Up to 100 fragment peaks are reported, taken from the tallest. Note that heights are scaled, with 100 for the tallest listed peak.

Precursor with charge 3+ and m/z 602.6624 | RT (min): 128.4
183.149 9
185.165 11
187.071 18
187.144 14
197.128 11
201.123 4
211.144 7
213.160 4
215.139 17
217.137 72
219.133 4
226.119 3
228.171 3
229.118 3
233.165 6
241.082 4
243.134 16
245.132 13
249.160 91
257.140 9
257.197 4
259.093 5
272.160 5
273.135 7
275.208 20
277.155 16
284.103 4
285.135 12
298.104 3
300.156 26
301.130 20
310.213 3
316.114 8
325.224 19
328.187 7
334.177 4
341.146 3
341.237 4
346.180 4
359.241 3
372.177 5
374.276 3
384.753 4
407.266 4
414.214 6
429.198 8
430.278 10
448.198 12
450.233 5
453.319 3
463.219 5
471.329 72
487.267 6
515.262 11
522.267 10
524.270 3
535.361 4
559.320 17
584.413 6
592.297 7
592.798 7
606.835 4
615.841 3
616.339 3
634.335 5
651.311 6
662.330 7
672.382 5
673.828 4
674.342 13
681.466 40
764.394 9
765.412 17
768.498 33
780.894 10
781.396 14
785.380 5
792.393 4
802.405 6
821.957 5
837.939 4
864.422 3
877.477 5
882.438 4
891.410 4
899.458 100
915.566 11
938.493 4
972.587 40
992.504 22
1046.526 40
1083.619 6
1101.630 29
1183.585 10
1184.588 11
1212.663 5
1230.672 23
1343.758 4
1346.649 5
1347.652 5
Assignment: YLGEIEEGFSPLPVKK
Reliability: firm
PTMs: none | Formula: C85H132N18O25 | Calculated monoisotopic mass: 1804.9611 Da | Error: +2.4 ppm | Cleavages seen: 14 of 15 | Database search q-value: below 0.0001 | Species: Chlorobaculum tepidum | Order not fixed by the main ion series: none
Annotation:
ion	m/z
a2	249.160
y2-H2O	257.197
y2	275.208
b2	277.155
int EEG-H2O	298.104
int LGE	300.156
int LPV	310.213
int EEG	316.114
int PVK	325.224
b3	334.177
y6++	341.237
int EIE	372.177
y3	374.276
y7++	384.753
int PLPV	407.266
int GEIE	429.198
y4-H2O	453.319
b4	463.219
y4	471.329
int PLPVK	535.361
y5	584.413
y11-H2O++	606.835
y11++	615.841
y11++ M+1	616.339
y12++	672.382
y6	681.466
y14++	765.412
y7	768.498
y15++	821.957
b8	891.410
y8	915.566
y9	972.587
y10-H2O	1083.619
y10	1101.630
y11-H2O	1212.663
y11	1230.672
y12	1343.758
Likely interfering peptide: MLTIYHFPQDEAALR/3 at m/z 602.31, with b2 245.132, b3 346.180, y3 359.241, y4 430.278, y5 559.320, y6 674.342, y7 802.405, y8 899.458, y9 1046.526, y10 1183.585, y11 1346.649

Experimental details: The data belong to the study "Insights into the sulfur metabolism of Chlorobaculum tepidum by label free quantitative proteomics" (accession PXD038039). Source species: Chlorobaculum tepidum TLS. Sample details: material: whole cell lysate; time: 20 hours post incubation. For digestion, trypsin was used. For these spectra the fragmentation method was HCD.